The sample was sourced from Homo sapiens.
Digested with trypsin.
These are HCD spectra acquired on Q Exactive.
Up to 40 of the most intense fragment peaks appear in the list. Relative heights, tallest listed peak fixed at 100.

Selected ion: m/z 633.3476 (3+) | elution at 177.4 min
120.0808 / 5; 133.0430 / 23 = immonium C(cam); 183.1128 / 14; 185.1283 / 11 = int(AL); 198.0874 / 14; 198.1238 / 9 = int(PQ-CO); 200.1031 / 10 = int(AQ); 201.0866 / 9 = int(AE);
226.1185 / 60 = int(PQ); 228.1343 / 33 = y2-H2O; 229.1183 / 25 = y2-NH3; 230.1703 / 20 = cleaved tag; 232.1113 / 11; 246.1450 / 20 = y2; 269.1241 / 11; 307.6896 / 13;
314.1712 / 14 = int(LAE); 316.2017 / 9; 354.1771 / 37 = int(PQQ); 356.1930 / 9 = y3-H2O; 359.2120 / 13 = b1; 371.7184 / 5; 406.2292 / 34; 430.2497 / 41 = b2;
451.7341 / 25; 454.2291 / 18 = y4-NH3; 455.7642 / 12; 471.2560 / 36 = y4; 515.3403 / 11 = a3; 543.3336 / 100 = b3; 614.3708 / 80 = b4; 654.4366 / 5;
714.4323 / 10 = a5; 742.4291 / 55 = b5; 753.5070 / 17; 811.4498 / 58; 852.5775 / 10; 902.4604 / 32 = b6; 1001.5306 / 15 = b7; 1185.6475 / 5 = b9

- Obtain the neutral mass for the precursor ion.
  M = (m/z − 1.00728) × 3 = 1897.021 Da.

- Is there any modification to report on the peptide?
  Yes. Reportable: a TMT 6/10/11-plex tag on the N-terminus and carbamidomethylation on C6.

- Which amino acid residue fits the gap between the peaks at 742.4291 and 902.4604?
  For a gap of 160.0313, the match is cysteine (C) with carbamidomethylation, with residue mass 160.0306.

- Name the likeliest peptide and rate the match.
    (tmt)-EALAQC(cam)VLAEIPQQV | very strong, 99%

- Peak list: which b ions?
  b1, b2, b3, b4, b5, b6, b7 and b9.